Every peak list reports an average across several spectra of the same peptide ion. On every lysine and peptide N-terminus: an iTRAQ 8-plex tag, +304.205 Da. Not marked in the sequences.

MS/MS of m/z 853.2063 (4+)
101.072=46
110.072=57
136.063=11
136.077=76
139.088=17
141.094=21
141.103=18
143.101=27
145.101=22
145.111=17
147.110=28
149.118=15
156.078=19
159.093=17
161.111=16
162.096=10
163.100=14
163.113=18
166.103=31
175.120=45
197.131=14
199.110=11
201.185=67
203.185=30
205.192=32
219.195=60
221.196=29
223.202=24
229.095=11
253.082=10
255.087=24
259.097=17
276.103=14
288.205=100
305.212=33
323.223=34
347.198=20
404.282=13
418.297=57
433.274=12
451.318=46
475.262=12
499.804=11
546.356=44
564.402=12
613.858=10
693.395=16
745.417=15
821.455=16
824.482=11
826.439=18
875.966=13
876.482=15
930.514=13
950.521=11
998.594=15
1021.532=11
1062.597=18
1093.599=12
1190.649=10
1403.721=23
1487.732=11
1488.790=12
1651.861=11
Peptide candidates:
1. LQM(+15.99)QQLQQNNIVYFDLDKYDIR 99%
Mods: oxidation on M3
Theoretical neutral mass: 3408.7961 Da
Protein match: Peptidoglycan-associated lipoprotein (pal, P0A912)
Location: 60-81
Matched peaks: y1 at 175.12; y2 at 288.21; y5 at 998.59; y5^2 at 499.80; y7^2 at 613.86; y9 at 1488.79; y10 at 1651.86; y10^2 at 826.44; y11^2 at 875.97; b1 at 418.30; b2 at 546.36; b3 at 693.40; b4 at 821.46; b6 at 1062.60; b7 at 1190.65; y21-18^2 at 1487.73; int. LDKY at 824.48; Imm-Q at 101.07; Imm-Y at 136.08; intact tag at 305.21; y11^2 iso1 at 876.48

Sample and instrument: Organism of origin: Escherichia coli. Fragmentation used: HCD.